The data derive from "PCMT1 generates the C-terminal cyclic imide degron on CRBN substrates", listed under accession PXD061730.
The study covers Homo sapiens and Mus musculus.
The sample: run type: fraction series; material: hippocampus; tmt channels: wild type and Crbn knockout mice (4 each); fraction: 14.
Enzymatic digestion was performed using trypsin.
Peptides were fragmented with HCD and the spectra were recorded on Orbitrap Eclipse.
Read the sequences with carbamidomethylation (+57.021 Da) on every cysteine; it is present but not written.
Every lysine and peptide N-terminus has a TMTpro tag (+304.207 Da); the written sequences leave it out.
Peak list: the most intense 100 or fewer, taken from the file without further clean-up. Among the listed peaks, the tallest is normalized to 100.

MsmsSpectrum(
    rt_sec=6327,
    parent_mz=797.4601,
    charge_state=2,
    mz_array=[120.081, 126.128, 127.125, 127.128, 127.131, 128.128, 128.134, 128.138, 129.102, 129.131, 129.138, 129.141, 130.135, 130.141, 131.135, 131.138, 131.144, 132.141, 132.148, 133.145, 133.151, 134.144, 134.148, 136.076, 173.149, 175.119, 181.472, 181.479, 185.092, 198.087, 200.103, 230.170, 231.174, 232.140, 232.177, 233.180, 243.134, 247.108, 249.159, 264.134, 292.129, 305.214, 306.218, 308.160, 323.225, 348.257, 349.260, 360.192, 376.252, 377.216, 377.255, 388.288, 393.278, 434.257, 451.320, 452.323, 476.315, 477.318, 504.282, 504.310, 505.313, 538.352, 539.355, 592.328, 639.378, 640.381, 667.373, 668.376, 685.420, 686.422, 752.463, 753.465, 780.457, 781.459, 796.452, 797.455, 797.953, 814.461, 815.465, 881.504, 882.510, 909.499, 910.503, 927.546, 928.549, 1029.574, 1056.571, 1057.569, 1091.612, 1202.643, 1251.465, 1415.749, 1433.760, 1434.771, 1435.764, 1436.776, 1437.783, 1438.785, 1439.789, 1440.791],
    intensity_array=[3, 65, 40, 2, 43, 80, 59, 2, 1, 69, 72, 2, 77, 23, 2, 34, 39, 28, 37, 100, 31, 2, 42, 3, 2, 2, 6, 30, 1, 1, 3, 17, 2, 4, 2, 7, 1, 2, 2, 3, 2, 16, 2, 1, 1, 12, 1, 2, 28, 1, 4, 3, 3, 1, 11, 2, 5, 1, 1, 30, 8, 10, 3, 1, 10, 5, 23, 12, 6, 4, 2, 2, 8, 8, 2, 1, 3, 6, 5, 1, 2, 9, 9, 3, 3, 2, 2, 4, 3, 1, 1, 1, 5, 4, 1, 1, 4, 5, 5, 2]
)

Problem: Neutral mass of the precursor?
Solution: That works out to 1592.906 Da: (m/z − 1.00728) × 2.

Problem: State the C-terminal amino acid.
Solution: K, lysine.

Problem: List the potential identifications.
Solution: AQYIEFSK
Match probability: 99%

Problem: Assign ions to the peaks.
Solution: 451.320 y1, 538.352 y2, 685.420 y3, 814.461 y4, 927.546 y5, 376.252 b1, 504.310 b2, 667.373 b3, 780.457 b4, 909.499 b5, 1056.571 b6, 796.452 y4-H2O, 348.257 a1, 476.315 a2, 639.378 a3, 752.463 a4, 881.504 a5, 797.455 precursor++, 243.134 int IE, 264.134 int QY-CO, 292.129 int QY, 120.081 immonium F, 136.076 immonium Y, 305.214 whole tag, 126.128 reporter, 127.125 reporter, 127.128 reporter, 127.131 reporter, 128.128 reporter, 128.134 reporter, 128.138 reporter, 129.131 reporter, 129.138 reporter, 129.141 reporter, 130.135 reporter, 130.141 reporter, 131.135 reporter, 131.138 reporter, 131.144 reporter, 132.141 reporter, 132.148 reporter, 133.145 reporter, 133.151 reporter, 134.144 reporter, 134.148 reporter, 306.218 whole tag isotope, 349.260 a1 isotope, 377.255 b1 isotope, 452.323 y1 isotope, 477.318 a2 isotope, 505.313 b2 isotope, 539.355 y2 isotope, 640.381 a3 isotope, 668.376 b3 isotope, 686.422 y3 isotope, 815.465 y4 isotope, 910.503 b5 isotope, 928.549 y5 isotope

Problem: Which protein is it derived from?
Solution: Glutamate receptor ionotropic, NMDA 1 (GRIN1, Q05586, Homo sapiens), residues 524 to 531 (other genes whose proteins hold it: 1).

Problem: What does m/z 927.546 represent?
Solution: What appears at m/z 927.546 is y5, namely the last 5 residues (IEFSK), charge 1+.

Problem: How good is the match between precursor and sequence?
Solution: The m/z calculates to 797.4602, so the error is -0.2 ppm.